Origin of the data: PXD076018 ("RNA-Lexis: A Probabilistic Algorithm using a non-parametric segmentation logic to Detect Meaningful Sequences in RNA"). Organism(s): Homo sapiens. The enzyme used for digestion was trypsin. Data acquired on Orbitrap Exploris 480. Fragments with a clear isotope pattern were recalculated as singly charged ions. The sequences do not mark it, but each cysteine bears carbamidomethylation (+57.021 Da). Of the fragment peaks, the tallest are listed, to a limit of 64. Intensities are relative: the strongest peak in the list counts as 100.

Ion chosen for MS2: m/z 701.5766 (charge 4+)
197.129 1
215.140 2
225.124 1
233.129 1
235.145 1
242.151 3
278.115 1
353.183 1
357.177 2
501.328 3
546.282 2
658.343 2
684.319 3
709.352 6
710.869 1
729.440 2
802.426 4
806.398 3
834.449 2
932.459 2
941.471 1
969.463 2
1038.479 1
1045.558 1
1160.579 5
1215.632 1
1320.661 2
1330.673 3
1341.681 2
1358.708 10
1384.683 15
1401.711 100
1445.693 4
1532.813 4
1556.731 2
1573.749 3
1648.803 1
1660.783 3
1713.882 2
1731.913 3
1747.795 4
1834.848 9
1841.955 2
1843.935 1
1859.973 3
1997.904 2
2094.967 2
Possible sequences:
1. ASHHIYPYSSSQDDEEWLRPVMR [good]
Chemical formula: C123H179N35O39S
Precursor mass error: -1.7 ppm
Intensity explained: 19%
Bond coverage: 9 of 22
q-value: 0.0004
Protein: SWI/SNF complex subunit SMARCC1 (SMARCC1, Q92922)
Neutral mass: 2802.277 Da
Residues the ladder does not order: A1-I5, E15-R23
Fragment matches: [(546.282, "b5"), (709.352, "b6"), (806.398, "b7"), (941.471, "a8"), (969.463, "b8"), (1038.479, "b9-H2O"), (1215.632, "y9"), (1330.673, "y10"), (1445.693, "y11"), (1556.731, "y12-NH3"), (1573.749, "y12"), (1660.783, "y13"), (1834.848, "y15"), (1997.904, "y16"), (2094.967, "y17")]